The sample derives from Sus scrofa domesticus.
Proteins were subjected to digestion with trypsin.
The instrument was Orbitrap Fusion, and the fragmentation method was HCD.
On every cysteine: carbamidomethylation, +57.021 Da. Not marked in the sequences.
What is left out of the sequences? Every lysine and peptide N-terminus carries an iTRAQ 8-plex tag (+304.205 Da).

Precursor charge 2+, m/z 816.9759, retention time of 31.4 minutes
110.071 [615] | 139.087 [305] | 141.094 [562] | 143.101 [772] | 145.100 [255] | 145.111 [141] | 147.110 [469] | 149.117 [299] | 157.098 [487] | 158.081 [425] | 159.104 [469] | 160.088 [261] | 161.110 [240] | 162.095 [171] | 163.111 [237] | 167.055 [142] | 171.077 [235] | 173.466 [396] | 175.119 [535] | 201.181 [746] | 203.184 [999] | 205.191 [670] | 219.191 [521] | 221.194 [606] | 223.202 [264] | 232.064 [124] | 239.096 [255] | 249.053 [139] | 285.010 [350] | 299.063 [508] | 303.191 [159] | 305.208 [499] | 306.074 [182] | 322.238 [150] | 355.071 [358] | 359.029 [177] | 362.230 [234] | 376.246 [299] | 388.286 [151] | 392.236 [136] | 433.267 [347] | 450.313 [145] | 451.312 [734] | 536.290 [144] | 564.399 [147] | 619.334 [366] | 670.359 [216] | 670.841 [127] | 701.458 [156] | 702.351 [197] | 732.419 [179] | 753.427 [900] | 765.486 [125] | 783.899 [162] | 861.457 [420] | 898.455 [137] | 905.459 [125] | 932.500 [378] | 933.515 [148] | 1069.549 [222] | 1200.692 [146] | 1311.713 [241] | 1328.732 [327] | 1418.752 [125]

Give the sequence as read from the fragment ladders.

The precursor's neutral mass is 1631.937 Da, given m/z 816.9759 and charge 2+.

y ladder as read from the C-terminus, with water plus a proton (19.018) as the base:
y1 451.312: +432.294 = K(+304.21)
y2 564.399: +113.087 = L/I
y3 701.458: +137.059 = H
y ion 1200.692: +499.234 = an unassigned stretch
From the final y ion to the full peptide (MH+): 432.25 = Q with the terminal +304.21

The b series is read from the N-terminus and starts from a proton (1.007):
b1 433.267: +432.260 = Q with the terminal +304.21
b ion 619.334: +186.067 = a gap consistent with W, or A + D, or E + G
b ion 732.419: +113.085 = L/I
b ion 861.457: +129.038 = E
b ion 932.500: +71.043 = A
b ion 1069.549: +137.049 = H
Whole peptide (MH+, less water) minus the last b ion: 545.38 = a gap consistent with K(+304.21) + L/I

Sequence with mass gaps: Q[186.067 Da]LEAHLK. L is written for L/I.

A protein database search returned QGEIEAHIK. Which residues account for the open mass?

186.067 = GE (calculated 186.064)
The whole peptide comes to 1631.946 Da, against 1631.937 measured.

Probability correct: 0.99
Peak labels: imm H = 110.071; b1 = 433.267; y1 = 451.312; y2 = 564.399; b3 = 619.334; y3 = 701.458; b4 = 732.419; b5 = 861.457; b6 = 932.500; b7 = 1069.549; y8 = 1200.692